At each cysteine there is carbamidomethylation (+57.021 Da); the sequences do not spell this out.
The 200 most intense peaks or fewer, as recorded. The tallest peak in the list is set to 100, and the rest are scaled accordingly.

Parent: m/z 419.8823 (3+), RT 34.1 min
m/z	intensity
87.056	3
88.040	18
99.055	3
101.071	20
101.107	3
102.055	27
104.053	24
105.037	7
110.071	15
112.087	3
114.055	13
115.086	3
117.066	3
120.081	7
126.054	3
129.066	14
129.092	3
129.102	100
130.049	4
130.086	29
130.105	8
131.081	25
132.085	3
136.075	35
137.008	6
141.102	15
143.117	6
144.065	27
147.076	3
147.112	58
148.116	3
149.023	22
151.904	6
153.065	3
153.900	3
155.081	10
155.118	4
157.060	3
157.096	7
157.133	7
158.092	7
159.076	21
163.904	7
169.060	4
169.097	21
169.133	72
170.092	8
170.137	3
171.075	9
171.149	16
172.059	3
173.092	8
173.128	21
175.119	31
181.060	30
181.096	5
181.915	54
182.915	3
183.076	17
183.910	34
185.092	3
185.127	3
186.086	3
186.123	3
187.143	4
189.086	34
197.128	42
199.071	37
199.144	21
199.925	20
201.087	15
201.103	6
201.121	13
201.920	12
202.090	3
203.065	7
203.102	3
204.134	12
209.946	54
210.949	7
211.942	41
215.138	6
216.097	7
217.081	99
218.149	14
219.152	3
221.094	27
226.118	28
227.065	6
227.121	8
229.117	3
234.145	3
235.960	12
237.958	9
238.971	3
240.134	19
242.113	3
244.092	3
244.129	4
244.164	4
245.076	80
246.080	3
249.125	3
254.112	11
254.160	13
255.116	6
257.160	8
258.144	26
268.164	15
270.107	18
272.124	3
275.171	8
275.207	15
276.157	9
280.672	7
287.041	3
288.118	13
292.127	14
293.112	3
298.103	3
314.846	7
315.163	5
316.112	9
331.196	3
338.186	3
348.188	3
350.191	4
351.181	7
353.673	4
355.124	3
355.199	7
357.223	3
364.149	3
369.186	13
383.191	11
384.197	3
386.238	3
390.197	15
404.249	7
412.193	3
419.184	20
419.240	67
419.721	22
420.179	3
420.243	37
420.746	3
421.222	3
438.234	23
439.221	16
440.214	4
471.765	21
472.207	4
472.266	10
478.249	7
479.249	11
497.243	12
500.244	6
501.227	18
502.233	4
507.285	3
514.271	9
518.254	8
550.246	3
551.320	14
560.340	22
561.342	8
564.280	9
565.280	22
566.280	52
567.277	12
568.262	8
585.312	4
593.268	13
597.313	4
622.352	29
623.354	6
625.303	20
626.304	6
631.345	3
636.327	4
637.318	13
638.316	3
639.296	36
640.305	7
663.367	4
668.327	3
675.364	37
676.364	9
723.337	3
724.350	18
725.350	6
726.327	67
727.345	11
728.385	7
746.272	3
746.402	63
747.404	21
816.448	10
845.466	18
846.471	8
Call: DEAPVADGVEKK
Conf.: near certain, 99%
Modified residues: none | Precursor error: +0.2 ppm | Share of listed intensity explained: 27% | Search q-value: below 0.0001 | Measured neutral mass: 1256.625 Da | Order not shown by the fragments: D1-E2, G8-V9
Marked peaks: 88.040 (a1+), 101.107 (imm K), 102.055 (imm E), 129.102 (y1-H2O+), 130.086 (y1-NH3+), 130.105 (y1-H2O+ isotope), 147.112 (y1+), 148.116 (y1+ isotope), 217.081 (a2+), 227.065 (b2-H2O+), 244.092 (internal ADG), 245.076 (b2+), 246.080 (b2+ isotope), 268.164 (internal APV), 272.124 (internal DGV), 275.207 (y2+), 280.672 (y5++), 288.118 (a3+), 298.103 (b3-H2O+), 314.846 (y9+++), 316.112 (b3+), 338.186 (y6++), 383.191 (internal PVAD), 384.197 (internal PVAD isotope), 386.238 (y3-H2O+), 404.249 (y3+), 440.214 (internal PVADG), 471.765 (y9++), 472.266 (y9++ isotope), 507.285 (y10++), 560.340 (y5+), 561.342 (y5+ isotope), 675.364 (y6+), 676.364 (y6+ isotope), 728.385 (y7-H2O+), 746.402 (y7+), 747.404 (y7+ isotope), 845.466 (y8+), 846.471 (y8+ isotope)
Likely also present: RPDQQLQGEGK/3 at m/z 419.22, with 204.134 (y2+), 254.160 (b2+), 369.186 (b3+), 390.197 (y4+), 497.243 (b4+), 518.254 (y5+), 625.303 (b5+)

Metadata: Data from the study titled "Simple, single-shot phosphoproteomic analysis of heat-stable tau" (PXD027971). Species in the dataset: Macaca mulatta and Rattus norvegicus. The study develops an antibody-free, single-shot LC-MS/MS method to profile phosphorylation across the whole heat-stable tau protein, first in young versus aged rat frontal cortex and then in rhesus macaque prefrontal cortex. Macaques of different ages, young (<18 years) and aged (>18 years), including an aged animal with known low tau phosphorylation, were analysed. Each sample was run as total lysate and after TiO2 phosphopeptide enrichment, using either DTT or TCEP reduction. Sample conditions: material: dorsolateral prefrontal cortex; time: 25.3 years of age; age group: aged; extract: heat-stable fraction, total lysate (unenriched). The proteins underwent trypsin digestion. Acquired on Q Exactive.